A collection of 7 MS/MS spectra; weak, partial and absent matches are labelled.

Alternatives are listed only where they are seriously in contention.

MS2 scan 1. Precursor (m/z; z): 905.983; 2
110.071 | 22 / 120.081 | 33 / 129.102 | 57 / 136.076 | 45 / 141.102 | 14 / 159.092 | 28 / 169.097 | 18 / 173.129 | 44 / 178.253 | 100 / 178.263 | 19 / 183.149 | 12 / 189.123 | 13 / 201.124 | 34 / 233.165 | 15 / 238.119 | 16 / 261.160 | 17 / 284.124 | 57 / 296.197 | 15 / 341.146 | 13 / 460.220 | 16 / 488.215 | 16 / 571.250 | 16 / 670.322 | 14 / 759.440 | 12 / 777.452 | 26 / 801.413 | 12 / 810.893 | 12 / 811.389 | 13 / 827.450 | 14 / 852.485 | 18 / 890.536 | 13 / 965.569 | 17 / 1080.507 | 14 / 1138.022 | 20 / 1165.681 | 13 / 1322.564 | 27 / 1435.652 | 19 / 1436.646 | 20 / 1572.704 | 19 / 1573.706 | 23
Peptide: GTPADGFTVLSTKSLFLG
Certainty: toss-up
Peak labels: 120.081 = immonium F; 189.123 = y2; 238.119 = b3-H2O; 852.485 = y8; 965.569 = y9; 1165.681 = y11

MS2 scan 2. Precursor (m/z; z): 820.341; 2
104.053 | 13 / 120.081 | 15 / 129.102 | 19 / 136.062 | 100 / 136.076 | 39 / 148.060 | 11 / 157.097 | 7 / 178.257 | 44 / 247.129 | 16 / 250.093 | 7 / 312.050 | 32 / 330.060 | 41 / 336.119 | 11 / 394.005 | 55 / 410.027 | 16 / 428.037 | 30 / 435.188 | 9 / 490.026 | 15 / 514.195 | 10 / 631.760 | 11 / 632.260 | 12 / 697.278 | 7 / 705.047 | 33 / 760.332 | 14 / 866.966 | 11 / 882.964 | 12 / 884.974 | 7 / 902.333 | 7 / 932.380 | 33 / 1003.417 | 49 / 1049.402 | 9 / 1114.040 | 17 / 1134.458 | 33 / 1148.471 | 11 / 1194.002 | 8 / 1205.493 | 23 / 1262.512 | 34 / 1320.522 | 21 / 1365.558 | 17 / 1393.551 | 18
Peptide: VGYDAMAGDFVNMVE + a sodium ion in place of a proton (+21.982 Da) (site open)
Certainty: very likely
Peak labels: 104.053 = immonium M; 120.081 = immonium F; 129.102 = a2; 136.076 = immonium Y; 148.060 = y1; 157.097 = b2; 247.129 = y2; 336.119 = internal GYD; 435.188 = b4; 902.333 = b9; 932.380 = y8; 1003.417 = y9; 1049.402 = b10; 1134.458 = y10; 1148.471 = b11; 1205.493 = y11; 1262.512 = b12; 1320.522 = y12; 1365.558 = a13; 1393.551 = b13

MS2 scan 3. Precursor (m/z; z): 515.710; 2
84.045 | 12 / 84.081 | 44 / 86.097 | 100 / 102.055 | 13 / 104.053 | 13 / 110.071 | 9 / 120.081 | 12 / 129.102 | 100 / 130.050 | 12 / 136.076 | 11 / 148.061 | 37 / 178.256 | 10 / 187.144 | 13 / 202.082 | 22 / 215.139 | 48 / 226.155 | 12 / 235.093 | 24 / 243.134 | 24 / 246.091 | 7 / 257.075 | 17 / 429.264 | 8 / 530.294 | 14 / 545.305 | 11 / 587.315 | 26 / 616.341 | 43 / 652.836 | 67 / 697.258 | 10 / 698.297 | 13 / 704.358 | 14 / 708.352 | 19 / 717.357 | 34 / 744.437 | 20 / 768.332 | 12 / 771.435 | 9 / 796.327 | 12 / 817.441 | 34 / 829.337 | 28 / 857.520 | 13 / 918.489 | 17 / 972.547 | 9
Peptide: SNMNDLVSE with a sodium ion in place of a proton (+21.982 Da) (unlocalised)
Certainty: very likely
Peak labels: 84.045 = immonium E-H2O; 86.097 = immonium L/I; 102.055 = immonium E; 104.053 = immonium M; 130.050 = y1-H2O; 148.061 = y1; 202.082 = b2; 235.093 = y2; 697.258 = b6; 698.297 = y6; 768.332 = a7; 796.327 = b7; 829.337 = y7

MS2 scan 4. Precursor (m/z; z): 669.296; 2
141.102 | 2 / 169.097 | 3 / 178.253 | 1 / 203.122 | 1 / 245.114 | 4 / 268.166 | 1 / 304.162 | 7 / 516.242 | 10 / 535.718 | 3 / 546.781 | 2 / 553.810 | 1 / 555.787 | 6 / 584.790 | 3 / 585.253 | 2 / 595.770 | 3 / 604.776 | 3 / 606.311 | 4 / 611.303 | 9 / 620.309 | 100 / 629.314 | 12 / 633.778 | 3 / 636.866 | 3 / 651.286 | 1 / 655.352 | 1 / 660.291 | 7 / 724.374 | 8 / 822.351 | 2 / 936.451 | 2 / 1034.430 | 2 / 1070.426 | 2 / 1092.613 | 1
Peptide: APVSGSRS[+79.9663]PDRE
Certainty: very likely
Formula: C50H85N18O23P
Stretches of unproven order: S4-R7, P9-D10
Peak labels: 141.102 = a2; 169.097 = b2; 268.166 = b3; 304.162 = y2; 516.242 = y4; 535.718 = y9++; 546.781 = b11-H3PO4++; 584.790 = y11-H3PO4++; 585.253 = y10++; 595.770 = b11++; 620.309 = precursor-H3PO4++; 633.778 = y11++; 655.352 = b7; 660.291 = precursor-H2O++; 724.374 = b8-H3PO4; 822.351 = b8; 936.451 = b10-H3PO4; 1034.430 = b10; 1070.426 = y9

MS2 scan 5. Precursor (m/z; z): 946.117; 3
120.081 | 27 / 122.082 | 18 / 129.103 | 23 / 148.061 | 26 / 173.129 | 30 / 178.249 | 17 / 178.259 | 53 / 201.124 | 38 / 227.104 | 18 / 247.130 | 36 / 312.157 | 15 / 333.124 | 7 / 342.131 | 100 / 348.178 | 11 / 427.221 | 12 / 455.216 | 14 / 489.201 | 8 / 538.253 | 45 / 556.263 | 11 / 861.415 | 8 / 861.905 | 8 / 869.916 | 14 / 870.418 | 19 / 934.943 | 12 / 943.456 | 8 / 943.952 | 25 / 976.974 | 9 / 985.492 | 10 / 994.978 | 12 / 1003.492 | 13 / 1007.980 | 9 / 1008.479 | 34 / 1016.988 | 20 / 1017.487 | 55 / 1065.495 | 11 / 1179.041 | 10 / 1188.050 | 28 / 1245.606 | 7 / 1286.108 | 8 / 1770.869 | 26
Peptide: QMAKDKVSLTC[+57.0215]M[+15.9949]ITDFFPEDITVE isolated at M+2
Certainty: likely
Not ruled out: QM[+15.9949]AKDKVSLTC[+57.0215]MITDFFPEDITVE isolated at M+2 (long shot)
Peak labels for the first candidate: 120.081 = immonium F; 148.061 = y1; 247.130 = y2; 342.131 = internal PED; 348.178 = y3; 455.216 = internal PEDI; 489.201 = internal FPED; 556.263 = b5-H2O; 869.916 = b15++; 870.418 = b15++ 13C; 934.943 = b16-NH3++; 943.456 = b16++; 943.952 = b16++ 13C; 1007.980 = b17-H2O++; 1008.479 = b17-NH3++; 1016.988 = b17++; 1017.487 = b17++ 13C; 1179.041 = b20-NH3++; 1245.606 = b11-NH3; 1286.108 = b22-NH3++

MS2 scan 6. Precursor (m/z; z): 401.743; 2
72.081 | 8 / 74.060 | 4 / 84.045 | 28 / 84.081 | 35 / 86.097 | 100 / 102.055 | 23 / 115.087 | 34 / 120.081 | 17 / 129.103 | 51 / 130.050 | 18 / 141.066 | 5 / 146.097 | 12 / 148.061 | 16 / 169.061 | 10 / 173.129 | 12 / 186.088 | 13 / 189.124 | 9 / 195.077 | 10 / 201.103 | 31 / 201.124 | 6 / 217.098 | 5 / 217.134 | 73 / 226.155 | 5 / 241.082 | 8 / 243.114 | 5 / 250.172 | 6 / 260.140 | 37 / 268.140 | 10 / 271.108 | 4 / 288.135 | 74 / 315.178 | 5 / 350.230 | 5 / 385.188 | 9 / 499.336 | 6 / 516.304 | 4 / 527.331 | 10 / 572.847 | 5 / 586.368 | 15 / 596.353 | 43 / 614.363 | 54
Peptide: TGRVLSIG
Certainty: toss-up
Peak labels: 72.081 = immonium V; 74.060 = a1; 86.097 = immonium L/I; 141.066 = b2-H2O; 189.124 = y2; 315.178 = b3; 499.336 = a5; 527.331 = b5; 586.368 = a6; 596.353 = b6-H2O; 614.363 = b6

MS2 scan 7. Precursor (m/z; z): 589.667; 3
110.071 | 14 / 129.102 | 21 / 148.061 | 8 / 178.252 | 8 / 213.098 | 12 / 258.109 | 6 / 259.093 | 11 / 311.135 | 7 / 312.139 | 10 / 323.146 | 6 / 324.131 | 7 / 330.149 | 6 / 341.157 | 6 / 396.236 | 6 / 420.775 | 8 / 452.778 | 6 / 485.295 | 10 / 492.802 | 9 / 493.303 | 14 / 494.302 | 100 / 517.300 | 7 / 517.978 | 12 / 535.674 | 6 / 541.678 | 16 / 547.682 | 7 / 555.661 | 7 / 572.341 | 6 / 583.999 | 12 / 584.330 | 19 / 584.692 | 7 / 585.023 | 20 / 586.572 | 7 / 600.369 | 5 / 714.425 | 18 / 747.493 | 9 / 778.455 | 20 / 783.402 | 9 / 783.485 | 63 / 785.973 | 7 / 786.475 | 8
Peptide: TDIKRNKKTLLDQHG
Certainty: toss-up
Peak labels: 110.071 = immonium H; 213.098 = y2; 323.146 = y3-H2O; 324.131 = y3-NH3; 341.157 = y3; 492.802 = b8++; 583.999 = precursor-NH3+++; 584.330 = precursor-NH3+++ 13C; 783.402 = y7

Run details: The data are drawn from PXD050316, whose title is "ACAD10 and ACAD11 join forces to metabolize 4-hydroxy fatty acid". In terms of species, the sample is from Homo sapiens. The study examines how ACAD10 and ACAD11 metabolize 4-hydroxy fatty acids and how ACAD10 is internally cleaved during maturation. This dataset contains proteomic analysis of HA-tagged ACAD10 pulled down from HepG2 cells, used to map the internal cleavage site of ACAD10 by searching with trypsin or GluC (semi-specific) digestion settings. HA/SBP-tagged ACAD10 affinity-purified from HepG2 lysate with anti-HA or streptavidin beads; S-Trap digestion with trypsin/LysC; nano-LC reversed-phase C18 gradient; Orbitrap Fusion Lumos DDA with HCD, Orbitrap MS1/MS2; Proteome Discoverer Sequest search. Conditions of this sample: material: cell lysate affinity pull-down; extract: anti-HA pull-down. enzyme=Glu-C. Instrument: Orbitrap Fusion Lumos; fragmentation: HCD.